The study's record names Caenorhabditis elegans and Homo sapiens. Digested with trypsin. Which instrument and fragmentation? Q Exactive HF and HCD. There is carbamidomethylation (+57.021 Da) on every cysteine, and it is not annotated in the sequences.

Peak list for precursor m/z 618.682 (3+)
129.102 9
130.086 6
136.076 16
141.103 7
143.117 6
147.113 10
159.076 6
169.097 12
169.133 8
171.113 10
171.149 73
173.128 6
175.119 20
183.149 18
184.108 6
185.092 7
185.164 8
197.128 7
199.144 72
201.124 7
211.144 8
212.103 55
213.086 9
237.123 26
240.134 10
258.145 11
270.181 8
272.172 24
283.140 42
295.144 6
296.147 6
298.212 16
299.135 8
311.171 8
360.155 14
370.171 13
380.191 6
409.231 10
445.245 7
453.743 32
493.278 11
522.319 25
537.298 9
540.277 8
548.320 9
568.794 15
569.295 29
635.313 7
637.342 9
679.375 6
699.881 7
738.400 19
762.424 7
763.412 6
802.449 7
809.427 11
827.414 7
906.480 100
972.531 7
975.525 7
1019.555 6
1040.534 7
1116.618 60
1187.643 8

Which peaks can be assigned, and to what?
141.103 = internal-AP-CO; 143.117 = internal-VA-CO; 159.076 = internal-AS; 169.097 = internal-AP; 171.113 = internal-VA; 171.149 = a2; 175.119 = y1; 183.149 = internal-PI-CO; 184.108 = internal-PN-CO; 185.092 = internal-SP; 199.144 = b2; 211.144 = internal-PI; 212.103 = internal-PN; 240.134 = internal-VAS-H2O; 258.145 = internal-VAS; 270.181 = internal-VVA; 272.172 = y2; 283.140 = internal-PNA; 298.212 = b3; 299.135 = internal-SPN; 370.171 = internal-ASPN; 380.191 = internal-PNAP; 409.231 = y3; 453.743 = y8^2; 493.278 = internal-PNAPI; 522.319 = y4; 635.313 = internal-PATDLH; 637.342 = y5; 699.881 = y13^2; 809.427 = y7; 906.480 = y8; 1019.555 = y9; 1116.618 = y10

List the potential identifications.
VVVASPNAPIPATDLHPR
Chance of being right: 0.99

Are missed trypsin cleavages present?
None were missed.

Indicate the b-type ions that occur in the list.
b2 and b3.

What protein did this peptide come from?
RNAi-Induced Longevity (ril-1, O17694, Caenorhabditis elegans), residues 22 to 39.